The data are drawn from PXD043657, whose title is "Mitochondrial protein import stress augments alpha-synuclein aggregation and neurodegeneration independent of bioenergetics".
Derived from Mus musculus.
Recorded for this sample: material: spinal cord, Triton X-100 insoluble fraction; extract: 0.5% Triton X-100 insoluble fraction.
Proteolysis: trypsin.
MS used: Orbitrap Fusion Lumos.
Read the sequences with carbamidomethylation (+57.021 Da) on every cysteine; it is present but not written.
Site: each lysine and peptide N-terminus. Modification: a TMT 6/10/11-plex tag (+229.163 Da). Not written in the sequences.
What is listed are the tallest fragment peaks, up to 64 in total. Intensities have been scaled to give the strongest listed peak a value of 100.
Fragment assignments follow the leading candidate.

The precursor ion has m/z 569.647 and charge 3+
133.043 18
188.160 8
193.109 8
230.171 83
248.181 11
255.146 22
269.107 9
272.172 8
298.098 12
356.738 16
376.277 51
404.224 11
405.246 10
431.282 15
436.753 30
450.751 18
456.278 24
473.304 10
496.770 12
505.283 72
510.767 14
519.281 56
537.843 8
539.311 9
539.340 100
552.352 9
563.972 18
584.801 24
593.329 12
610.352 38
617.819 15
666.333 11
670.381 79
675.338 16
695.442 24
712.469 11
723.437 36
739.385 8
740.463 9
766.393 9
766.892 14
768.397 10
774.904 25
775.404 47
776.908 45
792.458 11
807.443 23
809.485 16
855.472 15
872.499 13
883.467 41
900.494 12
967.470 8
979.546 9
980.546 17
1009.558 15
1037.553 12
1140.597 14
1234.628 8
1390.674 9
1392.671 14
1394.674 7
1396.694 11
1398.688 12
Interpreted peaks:
| m/z | ion |
|---|---|
| 539.340 | y2 |
| 230.171 | tag ion |
| 670.381 | y3 |
| 519.281 | b7^2+ |
| 376.277 | y1 |
| 883.467 | b6-NH3 |
| 610.352 | b4-NH3 |
| 723.437 | b5-NH3 |
| 584.801 | b8^2+ |
| 456.278 | b2-NH3 |
| 807.443 | y4 |
| 450.751 | b6^2+ |
| 563.972 | prec-NH3^3+ |
| 133.043 | Imm-C(cam) |
| 617.819 | y8^2+ |
| 1009.558 | a7 |
| 510.767 | b7-NH3^2+ |
| 872.499 | a6 |
| 900.494 | b6 |
| 1037.553 | b7 |
| 298.098 | internal CH |
| 404.224 | y4^2+ |
| 712.469 | a5 |
| 666.333 | b9^2+ |
| 473.304 | b2 |
| 269.107 | internal HM |
| 740.463 | b5 |
| 552.352 | b3-H2O |
| 967.470 | y5 |
| 1234.628 | y8 |
Interpretation: SRPGLCHMYK
Probability: 99%
Not ruled out: none in contention
PTMs: only the fixed ones | Theoretical neutral mass: 1705.9162 Da | Explained intensity: 58% | Cleavages seen: 6 of 9 | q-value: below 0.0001 | Precursor neutral mass: 1705.919 Da | Residues the ladder does not order: S1-R2, P3-L5